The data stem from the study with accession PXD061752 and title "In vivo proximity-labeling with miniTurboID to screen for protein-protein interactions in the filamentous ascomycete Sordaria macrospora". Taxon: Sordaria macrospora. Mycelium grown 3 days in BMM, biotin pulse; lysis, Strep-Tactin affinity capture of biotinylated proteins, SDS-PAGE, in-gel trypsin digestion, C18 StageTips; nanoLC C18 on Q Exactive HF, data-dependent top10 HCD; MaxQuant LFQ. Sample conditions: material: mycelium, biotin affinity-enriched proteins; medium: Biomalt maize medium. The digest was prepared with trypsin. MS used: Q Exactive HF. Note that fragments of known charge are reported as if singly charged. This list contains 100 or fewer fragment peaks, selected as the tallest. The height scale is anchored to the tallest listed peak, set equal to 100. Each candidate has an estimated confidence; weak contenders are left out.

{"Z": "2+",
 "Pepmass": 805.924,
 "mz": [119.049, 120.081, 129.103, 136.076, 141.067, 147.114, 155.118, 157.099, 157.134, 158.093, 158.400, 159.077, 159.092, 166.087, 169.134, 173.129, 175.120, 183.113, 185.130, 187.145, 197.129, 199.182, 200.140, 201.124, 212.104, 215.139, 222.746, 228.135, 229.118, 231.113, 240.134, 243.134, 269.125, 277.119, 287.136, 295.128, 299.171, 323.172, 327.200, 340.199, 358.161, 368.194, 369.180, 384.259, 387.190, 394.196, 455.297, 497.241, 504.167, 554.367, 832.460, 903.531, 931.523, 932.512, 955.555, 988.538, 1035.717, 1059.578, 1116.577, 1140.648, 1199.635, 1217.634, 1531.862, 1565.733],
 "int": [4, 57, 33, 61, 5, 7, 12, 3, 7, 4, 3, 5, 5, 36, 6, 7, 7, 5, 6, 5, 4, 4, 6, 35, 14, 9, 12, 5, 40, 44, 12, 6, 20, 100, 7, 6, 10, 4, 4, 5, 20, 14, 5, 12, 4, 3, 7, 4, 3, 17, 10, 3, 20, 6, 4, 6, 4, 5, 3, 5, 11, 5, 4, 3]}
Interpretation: KAALAVDYVGAGTVEF
Certainty: 0.99
Formula: C74H115N17O23
Intensity explained: 66%
Bond coverage: 11 of 15
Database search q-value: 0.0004
Protein match: Uncharacterized protein (SMACR_01282, A0A8S8ZXI4)
Neutral mass: 1609.833 Da
Peak labels:
ion	m/z
Imm-F	120.081
int VG-CO	129.103
Imm-Y	136.076
int GT-H2O	141.067
int VG	157.099
int AL-CO	157.134
int GT	159.077
y1	166.087
int TV-CO	173.129
b2-NH3	183.113
int AL	185.130
b2	200.140
int TV	201.124
int VGA	228.135
int VE	229.118
y2-H2O	277.119
int GAGT	287.136
y2	295.128
int AALA	327.200
b4	384.259
y3	394.196
b5	455.297
b6	554.367
b8	832.460
a9	903.531
b9	931.523
b10	988.538
b11	1059.578
b13-H2O	1199.635
b13	1217.634